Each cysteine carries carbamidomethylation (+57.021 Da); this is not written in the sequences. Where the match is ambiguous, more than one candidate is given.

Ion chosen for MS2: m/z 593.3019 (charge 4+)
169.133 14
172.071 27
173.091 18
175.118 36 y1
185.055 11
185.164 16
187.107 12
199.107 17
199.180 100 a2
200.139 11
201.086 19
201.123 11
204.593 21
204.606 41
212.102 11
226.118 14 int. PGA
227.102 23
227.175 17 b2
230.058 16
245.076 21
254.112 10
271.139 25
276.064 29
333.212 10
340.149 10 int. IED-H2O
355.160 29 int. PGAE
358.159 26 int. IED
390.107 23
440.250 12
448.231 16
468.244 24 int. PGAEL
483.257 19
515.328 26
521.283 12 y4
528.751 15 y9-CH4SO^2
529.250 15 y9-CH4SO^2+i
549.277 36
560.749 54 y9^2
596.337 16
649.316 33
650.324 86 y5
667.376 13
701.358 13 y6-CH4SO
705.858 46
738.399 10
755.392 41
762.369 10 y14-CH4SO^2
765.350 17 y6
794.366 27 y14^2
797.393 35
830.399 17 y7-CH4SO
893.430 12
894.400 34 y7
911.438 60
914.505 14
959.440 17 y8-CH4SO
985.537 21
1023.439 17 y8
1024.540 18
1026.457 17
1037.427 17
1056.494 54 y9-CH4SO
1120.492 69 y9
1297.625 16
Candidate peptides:
1. LIEDLAKPGAELPEEDEAM(ox)KR: 0.90
Mods: oxidation on M19; Elemental formula: C101H168N26O37S; Source protein: Ryanodine receptor 2 (Ryr2, E9Q401); Protein positions: 3639-3659; Taxon: Mus musculus; Neutral mass: 2369.178 Da
Likely co-fragmented peptide: CDNFTTSWR (2+, m/z 593.75): b2 276.064, b3 390.107, y3 448.231, y4 549.277, y6 797.393, y7 911.438, y8 1026.457

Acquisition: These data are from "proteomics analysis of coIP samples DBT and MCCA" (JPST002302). Taxonomy: Mus musculus. Digestion protease: trypsin. MS2 spectra: HCD, acquired on Q Exactive.